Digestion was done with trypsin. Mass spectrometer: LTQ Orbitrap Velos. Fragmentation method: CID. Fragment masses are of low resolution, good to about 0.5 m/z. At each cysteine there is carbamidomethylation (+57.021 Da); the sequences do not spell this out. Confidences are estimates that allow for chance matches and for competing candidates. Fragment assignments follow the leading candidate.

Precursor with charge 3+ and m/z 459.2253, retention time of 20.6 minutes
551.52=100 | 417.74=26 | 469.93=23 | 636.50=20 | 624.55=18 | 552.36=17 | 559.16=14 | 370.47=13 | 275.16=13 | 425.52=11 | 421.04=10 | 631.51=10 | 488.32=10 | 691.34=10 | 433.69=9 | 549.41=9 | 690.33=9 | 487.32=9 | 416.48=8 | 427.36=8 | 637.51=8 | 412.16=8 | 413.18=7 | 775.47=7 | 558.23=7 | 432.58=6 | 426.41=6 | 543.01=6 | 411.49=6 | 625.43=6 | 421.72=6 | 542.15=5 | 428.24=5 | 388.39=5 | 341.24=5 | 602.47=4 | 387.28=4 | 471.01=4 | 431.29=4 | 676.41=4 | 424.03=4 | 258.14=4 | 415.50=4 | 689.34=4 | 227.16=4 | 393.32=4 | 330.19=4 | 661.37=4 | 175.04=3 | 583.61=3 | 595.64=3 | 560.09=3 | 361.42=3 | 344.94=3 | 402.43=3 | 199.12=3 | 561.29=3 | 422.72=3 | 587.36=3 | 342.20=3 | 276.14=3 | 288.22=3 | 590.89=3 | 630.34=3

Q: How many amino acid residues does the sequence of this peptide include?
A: 11 amino acid residues.

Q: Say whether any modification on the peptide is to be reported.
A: No modification to report.

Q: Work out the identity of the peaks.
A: {"y1": 175.04, "y2": 288.22, "y3": 387.28, "y5": 602.47, "y6^2+": 370.47, "y8^2+": 469.93, "y9^2+": 551.52, "y10^2+": 631.51, "b2": 275.16, "b3-NH3": 421.04}

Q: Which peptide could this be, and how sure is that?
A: NCYAQHSQVLR (prob. 0.99)

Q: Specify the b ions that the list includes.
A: b2.

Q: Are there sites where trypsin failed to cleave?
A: No missed sites.